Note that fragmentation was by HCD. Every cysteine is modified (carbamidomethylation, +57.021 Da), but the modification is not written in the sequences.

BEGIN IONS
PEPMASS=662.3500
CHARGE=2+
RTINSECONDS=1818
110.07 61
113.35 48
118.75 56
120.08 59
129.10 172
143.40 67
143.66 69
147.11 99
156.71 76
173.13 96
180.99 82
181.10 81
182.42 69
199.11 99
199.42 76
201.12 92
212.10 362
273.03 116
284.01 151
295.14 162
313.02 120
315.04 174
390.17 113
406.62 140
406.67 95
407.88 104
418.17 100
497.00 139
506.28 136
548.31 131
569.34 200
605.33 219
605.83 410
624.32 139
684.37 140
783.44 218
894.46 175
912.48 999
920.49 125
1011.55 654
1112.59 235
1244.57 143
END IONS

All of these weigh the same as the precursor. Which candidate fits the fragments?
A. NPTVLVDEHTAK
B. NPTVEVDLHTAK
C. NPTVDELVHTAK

Best fit: B

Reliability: 99%
Annotation: 110.07 = H immonium, 129.10 = y1-H2O, 147.11 = y1, 181.10 = internal-PT-H2O, 199.11 = internal-PT, 201.12 = y2-NH3, 212.10 = b2, 295.14 = b3-H2O, 506.28 = y9++, 569.34 = y5, 605.33 = y11++, 684.37 = y6, 783.44 = y7, 894.46 = y8-H2O, 912.48 = y8, 1011.55 = y9, 1112.59 = y10